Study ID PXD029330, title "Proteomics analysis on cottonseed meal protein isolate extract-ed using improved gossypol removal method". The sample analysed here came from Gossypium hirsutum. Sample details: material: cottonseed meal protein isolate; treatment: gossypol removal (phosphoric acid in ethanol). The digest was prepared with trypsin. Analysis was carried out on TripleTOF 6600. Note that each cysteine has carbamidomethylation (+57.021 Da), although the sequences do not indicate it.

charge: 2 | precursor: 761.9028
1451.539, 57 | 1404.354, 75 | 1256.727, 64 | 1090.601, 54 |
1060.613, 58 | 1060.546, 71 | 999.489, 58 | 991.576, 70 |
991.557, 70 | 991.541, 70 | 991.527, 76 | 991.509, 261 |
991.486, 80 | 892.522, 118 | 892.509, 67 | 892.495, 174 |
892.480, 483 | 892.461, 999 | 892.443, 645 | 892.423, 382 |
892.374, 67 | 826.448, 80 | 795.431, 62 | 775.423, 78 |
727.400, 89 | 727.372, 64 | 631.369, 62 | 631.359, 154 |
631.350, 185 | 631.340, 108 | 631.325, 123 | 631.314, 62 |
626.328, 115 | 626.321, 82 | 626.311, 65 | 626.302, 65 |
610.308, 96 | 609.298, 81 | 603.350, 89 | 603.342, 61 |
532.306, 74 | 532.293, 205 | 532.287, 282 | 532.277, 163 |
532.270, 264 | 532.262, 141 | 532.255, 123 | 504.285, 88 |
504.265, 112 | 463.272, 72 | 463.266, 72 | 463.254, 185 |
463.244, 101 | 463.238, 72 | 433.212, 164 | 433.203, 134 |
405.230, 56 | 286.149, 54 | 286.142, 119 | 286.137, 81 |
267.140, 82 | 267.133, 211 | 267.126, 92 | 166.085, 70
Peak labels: 166.085 is y1 | 267.133 is y2 | 463.254 is y4 | 892.461 is y8 | 991.527 is y9 | 1090.601 is y10 | 286.142 is b3 | 433.212 is b4 | 532.277 is b5 | 631.340 is b6 | 1060.546 is b10 | 504.285 is a5 | 603.350 is a6 | 626.328 is int(PANFPV)
Best match: GDIFVVPANFPVTF
Confidence in the match: confident
PTMs: none
Elemental formula: C75H107N15O19
Theoretical neutral mass: 1521.7868 Da
Precursor mass error: +2.8 ppm
Cleavages seen: 7 of 13
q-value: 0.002
Precursor neutral mass: 1521.791 Da
Stretches of unproven order: G1-I3, P7-F10, P11-V12